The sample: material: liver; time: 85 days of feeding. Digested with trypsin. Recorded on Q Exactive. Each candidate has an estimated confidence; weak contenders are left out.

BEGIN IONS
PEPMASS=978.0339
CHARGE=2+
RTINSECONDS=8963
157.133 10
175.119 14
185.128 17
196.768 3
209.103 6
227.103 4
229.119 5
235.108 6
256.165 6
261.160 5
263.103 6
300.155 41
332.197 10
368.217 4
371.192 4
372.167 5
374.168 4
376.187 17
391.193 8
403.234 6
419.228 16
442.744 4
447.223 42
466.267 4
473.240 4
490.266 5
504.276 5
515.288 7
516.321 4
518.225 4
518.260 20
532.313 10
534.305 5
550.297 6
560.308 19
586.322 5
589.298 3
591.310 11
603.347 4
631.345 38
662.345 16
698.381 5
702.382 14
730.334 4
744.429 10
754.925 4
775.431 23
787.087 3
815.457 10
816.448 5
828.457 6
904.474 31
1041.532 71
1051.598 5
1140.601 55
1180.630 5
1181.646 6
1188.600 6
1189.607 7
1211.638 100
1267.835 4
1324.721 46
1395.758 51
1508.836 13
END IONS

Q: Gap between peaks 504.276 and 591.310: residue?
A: The peaks are 87.034 apart, matching serine (S) with residue mass 87.032.

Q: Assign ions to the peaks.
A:
157.133: a2
175.119: y1
185.128: b2
229.119: internal-LD
235.108: internal-DF-CO
256.165: internal-AIA
261.160: internal-FL
263.103: internal-DF
300.155: b3
332.197: internal-FLA
374.168: y3-NH3
376.187: internal-LDF
391.193: y3
419.228: a4
447.223: b4
504.276: y4
532.313: a5
560.308: b5
591.310: y5
603.347: a6
631.345: b6
662.345: y6
698.381: y13++
744.429: b7
754.925: y14++
775.431: y7
828.457: y15++
904.474: y8
1041.532: y9
1051.598: b10
1140.601: y10
1180.630: b11
1211.638: y11
1324.721: y12
1395.758: y13
1508.836: y14

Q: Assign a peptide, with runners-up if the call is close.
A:
1) ALDFLAIAVHELASISER 0.99

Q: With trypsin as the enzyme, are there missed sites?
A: No missed sites.